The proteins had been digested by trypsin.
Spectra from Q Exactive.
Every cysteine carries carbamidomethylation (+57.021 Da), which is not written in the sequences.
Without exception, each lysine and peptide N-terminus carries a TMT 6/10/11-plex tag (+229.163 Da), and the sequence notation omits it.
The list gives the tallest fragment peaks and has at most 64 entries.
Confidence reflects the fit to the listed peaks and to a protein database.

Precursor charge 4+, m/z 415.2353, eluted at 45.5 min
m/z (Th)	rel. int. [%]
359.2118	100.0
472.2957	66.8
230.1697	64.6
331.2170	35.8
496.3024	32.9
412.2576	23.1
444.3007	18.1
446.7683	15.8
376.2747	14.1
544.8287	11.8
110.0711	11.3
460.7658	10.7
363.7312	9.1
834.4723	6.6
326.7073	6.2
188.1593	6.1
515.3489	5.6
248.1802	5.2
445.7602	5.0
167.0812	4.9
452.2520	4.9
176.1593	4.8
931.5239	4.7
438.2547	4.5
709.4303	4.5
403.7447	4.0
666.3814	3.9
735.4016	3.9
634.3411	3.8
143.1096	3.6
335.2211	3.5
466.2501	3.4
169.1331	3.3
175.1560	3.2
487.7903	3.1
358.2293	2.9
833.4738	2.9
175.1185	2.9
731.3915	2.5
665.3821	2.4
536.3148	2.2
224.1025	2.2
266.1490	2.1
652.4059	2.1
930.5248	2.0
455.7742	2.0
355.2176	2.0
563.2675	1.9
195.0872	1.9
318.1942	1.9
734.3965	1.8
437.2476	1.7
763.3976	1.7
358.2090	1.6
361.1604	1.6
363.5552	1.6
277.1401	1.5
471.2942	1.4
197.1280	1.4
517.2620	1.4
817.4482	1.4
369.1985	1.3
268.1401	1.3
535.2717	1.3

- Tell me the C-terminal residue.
  Lysine (K).

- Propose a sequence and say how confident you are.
    ELPVS[Phospho]PGHRK - 99%

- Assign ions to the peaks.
  imm. H 110.0711, internal PV-CO 169.1331, internal GH 195.0872, internal PV 197.1280, cleaved tag 230.1697, y3-NH3²⁺ 326.7073, a1 331.2170, y3²⁺ 335.2211, y4-NH3²⁺ 355.2176, b1 359.2118, y4²⁺ 363.7312, y1 376.2747, y5-NH3²⁺ 403.7447, y5²⁺ 412.2576, a2 444.3007, y6-H3PO4²⁺ 446.7683, b2 472.2957, y7-H3PO4²⁺ 496.3024, y2-NH3 515.3489, y8-H3PO4²⁺ 544.8287, y3-NH3 652.4059, y4-NH3 709.4303

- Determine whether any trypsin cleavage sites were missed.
  Uncut after R9; total 1.

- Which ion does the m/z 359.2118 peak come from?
  The ion b1 accounts for m/z 359.2118: the first residue (E), charge 1+.

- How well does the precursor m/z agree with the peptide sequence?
  The m/z calculates to 415.2352, so the error is +0.2 ppm.

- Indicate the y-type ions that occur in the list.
  y1, y3, y4 and y5.